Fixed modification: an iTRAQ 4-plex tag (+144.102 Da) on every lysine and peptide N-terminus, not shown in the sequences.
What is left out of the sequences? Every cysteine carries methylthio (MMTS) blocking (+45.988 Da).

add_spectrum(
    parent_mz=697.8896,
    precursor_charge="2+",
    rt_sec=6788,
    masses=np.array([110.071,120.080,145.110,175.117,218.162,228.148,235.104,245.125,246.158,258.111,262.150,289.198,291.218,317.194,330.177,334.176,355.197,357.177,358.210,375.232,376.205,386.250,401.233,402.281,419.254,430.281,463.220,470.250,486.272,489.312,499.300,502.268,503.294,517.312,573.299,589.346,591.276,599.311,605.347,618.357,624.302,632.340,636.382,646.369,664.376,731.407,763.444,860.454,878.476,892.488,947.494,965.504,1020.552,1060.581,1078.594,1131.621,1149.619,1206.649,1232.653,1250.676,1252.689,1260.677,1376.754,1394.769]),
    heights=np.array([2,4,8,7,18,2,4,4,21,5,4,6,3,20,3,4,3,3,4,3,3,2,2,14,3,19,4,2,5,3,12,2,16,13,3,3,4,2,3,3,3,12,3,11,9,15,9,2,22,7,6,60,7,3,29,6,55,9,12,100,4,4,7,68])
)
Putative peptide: TALSFVEQISR
Probability: 99%
Modifications: only the fixed ones; Formula: C59[13C]3H103N16[15N]O19; Precursor error: -2.9 ppm; Matched intensity: 73%; Backbone bonds with an ion: 10 of 10; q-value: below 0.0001; Organism: Acidithiobacillus ferrooxidans; Observed mass: 1393.765 Da
Explained peaks: 175.12 -> y1, 262.15 -> y2, 375.23 -> y3, 503.29 -> y4, 632.34 -> y5, 731.41 -> y6, 878.48 -> y7, 965.50 -> y8, 1078.59 -> y9, 1149.62 -> y10, 246.16 -> b1, 317.19 -> b2, 430.28 -> b3, 517.31 -> b4, 664.38 -> b5, 763.44 -> b6, 892.49 -> b7, 1020.55 -> b8, 245.13 -> y2-NH3, 358.21 -> y3-NH3, 486.27 -> y4-NH3, 860.45 -> y7-H2O, 947.49 -> y8-H2O, 1060.58 -> y9-H2O, 1131.62 -> y10-H2O, 499.30 -> b4-H2O, 646.37 -> b5-H2O, 218.16 -> a1, 289.20 -> a2, 402.28 -> a3, 489.31 -> a4, 636.38 -> a5, 1394.77 -> p, 258.11 -> int(EQ), 334.18 -> int(SFV), 357.18 -> int(VEQ), 463.22 -> int(SFVE), 120.08 -> F immonium, 145.11 -> cleaved tag

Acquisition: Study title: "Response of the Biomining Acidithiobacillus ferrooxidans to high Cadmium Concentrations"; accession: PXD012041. The sample under study is from Acidithiobacillus ferrooxidans ATCC 53993. Digestion: trypsin. Mass spectrometer: TripleTOF 5600.